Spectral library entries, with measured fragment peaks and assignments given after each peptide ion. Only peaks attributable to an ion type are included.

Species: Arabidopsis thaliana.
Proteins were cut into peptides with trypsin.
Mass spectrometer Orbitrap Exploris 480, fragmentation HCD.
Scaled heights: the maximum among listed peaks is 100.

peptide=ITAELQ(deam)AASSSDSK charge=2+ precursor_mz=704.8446
129.102, 100.0 y1-18; 130.086, 15.4 y1-17; 147.112, 50.6 y1; 187.144, 75.0 a2
197.128, 54.5 b2-18; 215.137, 39.1 b2; 234.145, 34.2 y2; 268.165, 55.5 b3-18
302.135, 35.9 TAE internal; 397.211, 18.1 b4-18; 415.215, 36.9 b4; 523.236, 23.4 y5
610.265, 44.3 y6; 681.306, 57.6 y7; 752.335, 83.9 y8; 863.375, 30.2 y9-18
881.378, 74.8 y9; 994.465, 38.6 y10; 1194.546, 47.5 y12; 1295.611, 18.8 y13
Certainty: 0.98